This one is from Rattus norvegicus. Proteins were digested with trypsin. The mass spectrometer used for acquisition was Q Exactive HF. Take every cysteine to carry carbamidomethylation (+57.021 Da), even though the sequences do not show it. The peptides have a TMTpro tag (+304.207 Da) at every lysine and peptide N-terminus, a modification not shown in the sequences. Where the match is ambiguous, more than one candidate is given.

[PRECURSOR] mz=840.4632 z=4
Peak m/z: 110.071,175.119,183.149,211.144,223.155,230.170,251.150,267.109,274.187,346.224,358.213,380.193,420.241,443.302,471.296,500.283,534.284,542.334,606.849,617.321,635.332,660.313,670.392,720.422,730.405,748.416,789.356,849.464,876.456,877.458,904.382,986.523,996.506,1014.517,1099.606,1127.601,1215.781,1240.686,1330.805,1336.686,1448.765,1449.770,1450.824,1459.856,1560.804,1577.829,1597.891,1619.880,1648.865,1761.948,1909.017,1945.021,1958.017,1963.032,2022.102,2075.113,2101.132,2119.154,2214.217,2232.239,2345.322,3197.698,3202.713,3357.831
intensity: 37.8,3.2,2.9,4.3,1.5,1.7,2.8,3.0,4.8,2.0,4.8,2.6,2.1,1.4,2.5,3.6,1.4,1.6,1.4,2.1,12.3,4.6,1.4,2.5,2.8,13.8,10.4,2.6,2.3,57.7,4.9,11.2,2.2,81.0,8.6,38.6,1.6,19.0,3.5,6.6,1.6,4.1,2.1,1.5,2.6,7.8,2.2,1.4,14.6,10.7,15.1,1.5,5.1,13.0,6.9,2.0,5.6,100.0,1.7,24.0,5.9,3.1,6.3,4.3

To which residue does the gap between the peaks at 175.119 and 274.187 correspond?
A residue mass of 99.068, that of valine (V), matches the observed gap of 99.068.

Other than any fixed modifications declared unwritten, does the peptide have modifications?
No reportable modification.

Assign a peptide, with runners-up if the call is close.
DNTIEHLLPLFLAQLKDECPEVR (0.99)

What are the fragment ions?
110.071 is immonium H, 175.119 is y1, 183.149 is LP-CO internal, 211.144 is LP internal, 223.155 is HL-CO internal, 251.150 is HL internal, 267.109 is EH internal, 274.187 is y2, 358.213 is PLF internal, 380.193 is IEH internal, 420.241 is b1, 471.296 is LPLF internal, 500.283 is y4, 534.284 is b2, 542.334 is PLFLA internal, 617.321 is b3-H2O, 635.332 is b3, 660.313 is y5, 670.392 is PLFLAQ internal, 720.422 is a4, 730.405 is b4-H2O, 748.416 is b4, 789.356 is y6, 849.464 is a5, 877.458 is b5, 904.382 is y7, 986.523 is a6, 996.506 is b6-H2O, 1014.517 is b6, 1099.606 is a7, 1127.601 is b7, 1240.686 is b8, 1336.686 is y8, 1449.770 is y9, 1450.824 is b10, 1560.804 is y10-NH3, 1577.829 is y10, 1597.891 is b11, 1648.865 is y11, 1761.948 is y12, 1909.017 is y13, 2022.102 is y14, 2101.132 is y15-H2O, 2119.154 is y15, 2214.217 is y16-H2O, 2232.239 is y16, 2345.322 is y17